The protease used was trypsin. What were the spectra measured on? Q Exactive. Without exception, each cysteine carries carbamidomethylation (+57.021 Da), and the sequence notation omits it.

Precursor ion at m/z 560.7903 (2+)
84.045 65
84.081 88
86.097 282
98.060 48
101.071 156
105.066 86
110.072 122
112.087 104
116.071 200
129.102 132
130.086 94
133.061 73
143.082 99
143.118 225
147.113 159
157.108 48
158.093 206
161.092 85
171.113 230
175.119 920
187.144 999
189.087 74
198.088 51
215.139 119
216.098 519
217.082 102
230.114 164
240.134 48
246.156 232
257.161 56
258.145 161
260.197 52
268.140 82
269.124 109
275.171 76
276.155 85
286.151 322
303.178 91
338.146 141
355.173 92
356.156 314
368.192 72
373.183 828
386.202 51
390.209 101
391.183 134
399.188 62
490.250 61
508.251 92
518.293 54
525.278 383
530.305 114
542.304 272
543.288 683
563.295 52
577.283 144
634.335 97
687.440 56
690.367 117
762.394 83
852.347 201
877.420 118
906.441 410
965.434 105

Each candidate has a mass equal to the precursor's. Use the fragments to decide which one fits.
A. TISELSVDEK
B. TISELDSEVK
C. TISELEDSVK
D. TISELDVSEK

(A)

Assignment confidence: very high
Peak assignments: y1 at 147.113 | y2 at 276.155 | y3 at 391.183 | y4 at 490.250 | y5 at 577.283 | y6 at 690.367 | y8 at 906.441 | b2 at 215.139 | y1-18 at 129.102 | y1-17 at 130.086 | y2-18 at 258.145 | a2 at 187.144 | immonium E-18 at 84.045 | immonium K-17 at 84.081 | immonium L/I at 86.097
Probably co-isolated: DQDGAAMSLGR (2+, m/z 560.76): y1 at 175.119 | y5 at 563.295 | y6 at 634.335 | y8 at 762.394 | y9 at 877.420